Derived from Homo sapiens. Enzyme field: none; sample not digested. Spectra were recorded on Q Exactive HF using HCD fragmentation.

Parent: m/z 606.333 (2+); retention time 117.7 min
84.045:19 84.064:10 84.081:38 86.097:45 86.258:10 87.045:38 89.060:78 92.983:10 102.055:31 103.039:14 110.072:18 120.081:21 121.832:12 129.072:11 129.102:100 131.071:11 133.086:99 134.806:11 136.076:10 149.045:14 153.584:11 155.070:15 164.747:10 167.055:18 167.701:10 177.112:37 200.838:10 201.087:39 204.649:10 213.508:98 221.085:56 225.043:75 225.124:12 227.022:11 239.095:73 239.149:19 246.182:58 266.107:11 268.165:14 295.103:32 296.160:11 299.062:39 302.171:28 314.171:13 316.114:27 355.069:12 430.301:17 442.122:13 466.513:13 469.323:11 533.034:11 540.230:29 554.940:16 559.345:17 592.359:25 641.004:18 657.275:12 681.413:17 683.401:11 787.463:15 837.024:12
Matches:
- [Gln->pyro-Glu]-QLAEDIEALKV - 0.90
Formula: C54H90N12O19
Intensity explained: 19%
Bond coverage: 7 of 10
From protein: Transmembrane and coiled-coil domain protein 3 (TMCC3, Q9ULS5)
Protein positions: 303-313
Taxon: Homo sapiens
Precursor neutral mass: 1210.651 Da
Matched peaks:
a1 84.045
imm(K-NH3) 84.081
imm(L/I) 86.097
imm(E) 102.055
b2 225.124
y2 246.182
a3 268.165
b3 296.160
y4 430.301
b5 540.230
y5 559.345
y7 787.463